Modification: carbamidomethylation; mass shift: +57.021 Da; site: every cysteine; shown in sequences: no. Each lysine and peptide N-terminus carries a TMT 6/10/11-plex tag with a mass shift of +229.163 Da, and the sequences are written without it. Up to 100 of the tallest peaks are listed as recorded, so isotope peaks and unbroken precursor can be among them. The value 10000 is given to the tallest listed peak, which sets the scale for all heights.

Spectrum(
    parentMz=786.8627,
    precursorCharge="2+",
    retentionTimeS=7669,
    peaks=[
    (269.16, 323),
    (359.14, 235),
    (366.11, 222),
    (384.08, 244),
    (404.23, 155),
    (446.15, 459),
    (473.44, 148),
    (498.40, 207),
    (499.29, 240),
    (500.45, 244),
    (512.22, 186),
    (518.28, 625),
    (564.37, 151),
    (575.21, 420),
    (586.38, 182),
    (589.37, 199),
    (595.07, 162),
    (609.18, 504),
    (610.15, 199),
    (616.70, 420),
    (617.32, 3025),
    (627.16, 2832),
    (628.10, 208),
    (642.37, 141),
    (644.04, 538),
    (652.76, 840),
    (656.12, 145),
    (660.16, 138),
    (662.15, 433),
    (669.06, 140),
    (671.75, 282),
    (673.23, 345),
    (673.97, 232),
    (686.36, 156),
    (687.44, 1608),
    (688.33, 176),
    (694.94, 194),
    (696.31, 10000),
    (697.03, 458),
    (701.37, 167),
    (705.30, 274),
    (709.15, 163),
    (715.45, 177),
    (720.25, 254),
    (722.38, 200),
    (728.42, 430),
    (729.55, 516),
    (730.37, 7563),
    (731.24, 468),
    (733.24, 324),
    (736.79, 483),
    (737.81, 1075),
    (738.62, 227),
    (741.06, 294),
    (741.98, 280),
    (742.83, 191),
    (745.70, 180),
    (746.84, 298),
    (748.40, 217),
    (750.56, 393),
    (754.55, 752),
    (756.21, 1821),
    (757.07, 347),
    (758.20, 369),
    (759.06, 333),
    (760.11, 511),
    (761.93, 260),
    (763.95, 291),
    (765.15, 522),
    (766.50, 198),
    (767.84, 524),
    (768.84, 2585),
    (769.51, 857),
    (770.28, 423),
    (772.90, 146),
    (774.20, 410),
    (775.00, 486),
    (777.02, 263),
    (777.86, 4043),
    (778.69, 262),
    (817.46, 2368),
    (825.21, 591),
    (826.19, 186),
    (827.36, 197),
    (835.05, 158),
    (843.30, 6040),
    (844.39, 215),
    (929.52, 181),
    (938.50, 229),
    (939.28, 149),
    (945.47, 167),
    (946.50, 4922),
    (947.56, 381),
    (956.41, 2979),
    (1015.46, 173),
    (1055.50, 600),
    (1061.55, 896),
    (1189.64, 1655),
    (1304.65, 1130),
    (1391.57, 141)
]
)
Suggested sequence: SSNVLSEDQDSY
Certainty: near certain
PTMs: only the fixed ones | Elemental formula: C62[13C]4H102N15[15N]O28 | Precursor error: -2.9 ppm | Explained intensity: 55% | Backbone bonds with an ion: 8 of 11 | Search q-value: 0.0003 | Measured neutral mass: 1571.711 Da | Residues whose order the peaks leave open: S1-N3, S11-Y12
Ions assigned: y2 at 269.16; y3-H2O at 366.11; y3 at 384.08; y4 at 512.22; b3 at 518.28; y5-H2O at 609.18; b4 at 617.32; y5 at 627.16; y5 M+1 at 628.10; b5 at 730.37; b5 M+1 at 731.24; y6 at 756.21; y6 M+1 at 757.07; precursor-H2O^2 at 777.86; b6 at 817.46; y7-H2O at 825.21; y7 at 843.30; y7 M+1 at 844.39; b7 at 946.50; b7 M+1 at 947.56; y8 at 956.41; y9 at 1055.50; b8 at 1061.55; b9 at 1189.64; b10 at 1304.65

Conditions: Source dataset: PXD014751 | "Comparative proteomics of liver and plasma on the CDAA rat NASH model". The sample was prepared from Rattus norvegicus. Conditions of this sample: strain: Han Wistar (RjHan:WI); time: 12 weeks on diet; diet: CDAA and CSAA animals mixed in one TMT plex. The proteins were cleaved with trypsin. Which instrument and fragmentation? Orbitrap Fusion Lumos and CID. MS2 resolution: low (0.5 m/z tolerance).